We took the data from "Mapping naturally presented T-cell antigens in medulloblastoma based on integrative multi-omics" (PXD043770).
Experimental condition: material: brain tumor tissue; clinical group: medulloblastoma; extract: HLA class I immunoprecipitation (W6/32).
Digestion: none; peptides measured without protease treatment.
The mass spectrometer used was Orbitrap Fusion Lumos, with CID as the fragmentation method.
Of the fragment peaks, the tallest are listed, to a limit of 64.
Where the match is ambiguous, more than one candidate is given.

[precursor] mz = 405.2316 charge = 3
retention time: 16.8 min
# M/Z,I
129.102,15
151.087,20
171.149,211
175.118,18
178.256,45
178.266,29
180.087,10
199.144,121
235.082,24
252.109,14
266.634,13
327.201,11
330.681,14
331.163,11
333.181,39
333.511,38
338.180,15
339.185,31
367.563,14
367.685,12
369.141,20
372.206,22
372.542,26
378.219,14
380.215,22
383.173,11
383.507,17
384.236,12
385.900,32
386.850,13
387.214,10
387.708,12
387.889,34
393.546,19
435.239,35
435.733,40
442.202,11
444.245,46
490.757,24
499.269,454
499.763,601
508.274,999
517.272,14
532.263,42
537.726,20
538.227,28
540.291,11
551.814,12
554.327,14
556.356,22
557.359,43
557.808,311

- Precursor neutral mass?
  Computed: 1212.673 Da. Method: (m/z − 1.00728) × 3.

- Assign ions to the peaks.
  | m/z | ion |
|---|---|
| 175.118 | y1+ |
| 338.180 | y2+ |
| 532.263 | y4+ |
| 266.634 | y4++ |
| 330.681 | y5++ |
| 380.215 | y6++ |
| 444.245 | y7++ |
| 508.274 | y8++ |
| 339.185 | y8+++ |
| 557.808 | y9++ |
| 372.206 | y9+++ |
| 199.144 | b2+ |
| 327.201 | b3+ |
| 554.327 | b5+ |
| 435.733 | y7-NH3++ |
| 499.763 | y8-NH3++ |
| 171.149 | a2+ |
| 372.542 | y9+++ iso1 |

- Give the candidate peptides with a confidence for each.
  VVQQVKGHYR
ID confidence: 0.99
Other contenders: none found